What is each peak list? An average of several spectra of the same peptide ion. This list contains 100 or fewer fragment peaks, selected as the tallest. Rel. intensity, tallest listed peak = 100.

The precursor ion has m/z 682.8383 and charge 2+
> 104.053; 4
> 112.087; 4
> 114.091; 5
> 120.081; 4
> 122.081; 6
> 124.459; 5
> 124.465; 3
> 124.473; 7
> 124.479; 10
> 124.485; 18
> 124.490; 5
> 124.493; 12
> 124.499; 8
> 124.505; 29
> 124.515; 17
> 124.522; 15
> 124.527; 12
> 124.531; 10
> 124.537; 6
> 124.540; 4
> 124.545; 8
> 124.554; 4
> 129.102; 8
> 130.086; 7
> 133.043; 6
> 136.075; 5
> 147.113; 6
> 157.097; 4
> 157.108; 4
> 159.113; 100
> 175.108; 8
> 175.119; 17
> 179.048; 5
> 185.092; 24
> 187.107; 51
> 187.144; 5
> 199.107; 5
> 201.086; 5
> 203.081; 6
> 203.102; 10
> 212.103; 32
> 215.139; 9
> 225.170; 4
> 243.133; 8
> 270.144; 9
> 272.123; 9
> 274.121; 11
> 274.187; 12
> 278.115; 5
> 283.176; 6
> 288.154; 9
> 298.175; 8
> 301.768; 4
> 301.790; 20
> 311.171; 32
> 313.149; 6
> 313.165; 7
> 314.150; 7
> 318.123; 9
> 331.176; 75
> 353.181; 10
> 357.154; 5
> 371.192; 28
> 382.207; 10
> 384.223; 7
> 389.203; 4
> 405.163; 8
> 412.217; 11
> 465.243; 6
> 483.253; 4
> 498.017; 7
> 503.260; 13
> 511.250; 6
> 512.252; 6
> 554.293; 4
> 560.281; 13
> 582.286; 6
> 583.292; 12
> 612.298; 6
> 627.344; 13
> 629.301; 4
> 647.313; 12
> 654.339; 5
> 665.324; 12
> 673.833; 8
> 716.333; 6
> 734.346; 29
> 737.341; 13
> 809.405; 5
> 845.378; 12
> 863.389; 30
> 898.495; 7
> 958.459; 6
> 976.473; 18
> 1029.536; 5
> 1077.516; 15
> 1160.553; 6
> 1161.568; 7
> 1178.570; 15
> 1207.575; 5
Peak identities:
| m/z | ion |
|---|---|
| 147.113 | y(1)+ |
| 503.260 | y(4)+ |
| 560.281 | y(5)+ |
| 647.313 | y(6)+ |
| 734.346 | y(7)+ |
| 863.389 | y(8)+ |
| 976.473 | y(9)+ |
| 1077.516 | y(10)+ |
| 1178.570 | y(11)+ |
| 187.107 | b(2)+ |
| 288.154 | b(3)+ |
| 389.203 | b(4)+ |
| 129.102 | y(1)-H2O+ |
| 130.086 | y(1)-NH3+ |
| 331.176 | y(2)-H2O+ |
| 629.301 | y(6)-H2O+ |
| 716.333 | y(7)-H2O+ |
| 845.378 | y(8)-H2O+ |
| 958.459 | y(9)-H2O+ |
| 1160.553 | y(11)-H2O+ |
| 270.144 | b(3)-H2O+ |
| 371.192 | b(4)-H2O+ |
| 159.113 | a(2)+ |
| 673.833 | parent-H2O++ |
| 212.103 | internal GPG |
| 357.154 | internal PGW[Oxidation] |
| 1161.568 | y(11)-H2O+ M+1 |
Rank 1: SVTTLESSGPGW[Oxidation]K
Estimated confidence: very strong, 98%
Other contenders: n/a
Modified residues: oxidation on W12 | Elemental formula: C59H93N15O22 | Theoretical neutral mass: 1363.6620 Da | Backbone bonds with an ion: 9 of 12 | Stretches of unproven order: S1-V2, P10-W12

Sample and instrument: Derived from Escherichia coli. The fragments were produced by HCD.